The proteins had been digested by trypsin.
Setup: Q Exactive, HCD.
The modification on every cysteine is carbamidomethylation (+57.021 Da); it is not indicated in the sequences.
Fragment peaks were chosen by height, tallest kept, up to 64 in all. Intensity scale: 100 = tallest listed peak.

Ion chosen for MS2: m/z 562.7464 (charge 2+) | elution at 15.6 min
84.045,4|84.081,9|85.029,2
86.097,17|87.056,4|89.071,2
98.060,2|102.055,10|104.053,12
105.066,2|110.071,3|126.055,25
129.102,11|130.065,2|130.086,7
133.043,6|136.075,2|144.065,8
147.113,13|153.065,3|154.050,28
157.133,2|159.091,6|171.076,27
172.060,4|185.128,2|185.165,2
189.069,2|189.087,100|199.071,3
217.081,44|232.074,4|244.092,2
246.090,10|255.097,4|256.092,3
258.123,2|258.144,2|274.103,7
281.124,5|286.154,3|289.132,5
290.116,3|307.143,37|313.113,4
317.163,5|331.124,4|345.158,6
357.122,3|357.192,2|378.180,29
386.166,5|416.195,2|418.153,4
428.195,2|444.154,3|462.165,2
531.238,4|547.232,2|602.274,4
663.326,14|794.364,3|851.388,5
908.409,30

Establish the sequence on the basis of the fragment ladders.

For the precursor at m/z 562.7464 in charge state 2+, the neutral mass is 1123.478 Da.

y ladder from the C-terminus, baseline water + proton = 19.018:
y1 147.113: +128.095 = K
y2 307.143: +160.030 = C(+57.02)
y3 378.180: +71.037 = A
y5 663.326: +285.146 = possibly E + R, or V + W (order not shown)
y6 794.364: +131.038 = M
y7 851.388: +57.024 = G
y8 908.409: +57.021 = G
How far from the last y ion to MH+? 216.08 = possibly D + T, or E + S (order not shown)

b ladder, starting at 1.007 for a proton, read from the N-terminus:
b2 217.081: +216.074 = possibly D + T, or E + S (order not shown)
b3 274.103: +57.022 = G
b4 331.124: +57.021 = G
b5 462.165: +131.041 = M

Result: (216.074 Da)GGM(285.146 Da)ACK, incomplete where a mass is shown.

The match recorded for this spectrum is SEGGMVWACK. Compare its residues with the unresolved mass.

Gap 216.074 -> SE (216.075)
Gap 285.146 -> VW (285.148)
The peptide's calculated mass is 1123.479 Da.

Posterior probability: 99%
Annotation:
ion	m/z
Imm-E-H2O	84.045
Imm-K-NH3	84.081
Imm-E	102.055
Imm-M	104.053
y1-H2O	129.102
y1-NH3	130.086
Imm-C(cam)	133.043
y1	147.113
Imm-W	159.091
int GM	189.069
a2	189.087
b2-H2O	199.071
b2	217.081
int AC	232.074
int EGG	244.092
int GGM	246.090
b3-H2O	256.092
int WA	258.123
b3	274.103
int VW	286.154
y2-H2O	289.132
y2-NH3	290.116
y2	307.143
b4-H2O	313.113
b4	331.124
int GGMV	345.158
int VWA	357.192
y3	378.180
int WAC	418.153
b5-H2O	444.154
b5	462.165
y4-NH3	547.232
y5	663.326
y6	794.364
y7	851.388
y8	908.409